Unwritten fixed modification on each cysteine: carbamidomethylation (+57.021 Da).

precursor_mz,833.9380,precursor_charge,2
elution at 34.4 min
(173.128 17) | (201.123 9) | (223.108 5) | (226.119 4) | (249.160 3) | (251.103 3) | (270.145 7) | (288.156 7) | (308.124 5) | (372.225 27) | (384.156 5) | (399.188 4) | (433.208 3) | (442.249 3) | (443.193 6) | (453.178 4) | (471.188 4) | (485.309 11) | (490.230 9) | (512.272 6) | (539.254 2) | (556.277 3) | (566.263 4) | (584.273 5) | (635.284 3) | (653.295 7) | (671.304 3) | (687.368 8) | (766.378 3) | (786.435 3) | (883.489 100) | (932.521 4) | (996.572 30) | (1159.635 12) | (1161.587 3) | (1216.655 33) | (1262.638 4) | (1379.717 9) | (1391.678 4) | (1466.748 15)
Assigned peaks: 372.225 [y_3 +PQK]; 485.309 [y_4 +L]; 687.368 [y_6 +SD]; 786.435 [y_7 +V]; 883.489 [y_8 +P]; 442.249 [y_8^2+]; 996.572 [y_9 +L]; 1159.635 [y_10 +Y]; 1216.655 [y_11 +G]; 1379.717 [y_12 +Y]; 1466.748 [y_13 +S]; 201.123 [b_2 +SI]; 288.156 [b_3 +S]; 671.304 [b_6 +YGY]; 270.145 [b_3-H2O]; 433.208 [b_4-H2O]; 490.230 [b_5-H2O]; 653.295 [b_6-H2O]; 766.378 [b_7-H2O]; 173.128 [a_2]; 223.108 [internal SY-CO]; 226.119 [internal PQ]; 251.103 [internal SY]; 308.124 [internal SYG]; 384.156 [internal YGY]; 399.188 [internal PVSD]; 471.188 [internal SYGY]; 512.272 [internal PVSDL]
Likeliest peptide: SISYGYLPVSDLPQK (confidence 99%)
PTMs: none | Calculated monoisotopic mass: 1665.8614 Da | Mass error: +0.0 ppm | Cleavages seen: 10 of 14 | Species: Ferrimicrobium acidiphilum

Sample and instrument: The sample was taken from Ferrimicrobium acidiphilum DSM 19497. Experimental condition: strain: DSM 19497; material: cells. Proteins were subjected to digestion with trypsin. The peptide ions were fragmented by HCD; the mass spectrometer was Orbitrap Fusion.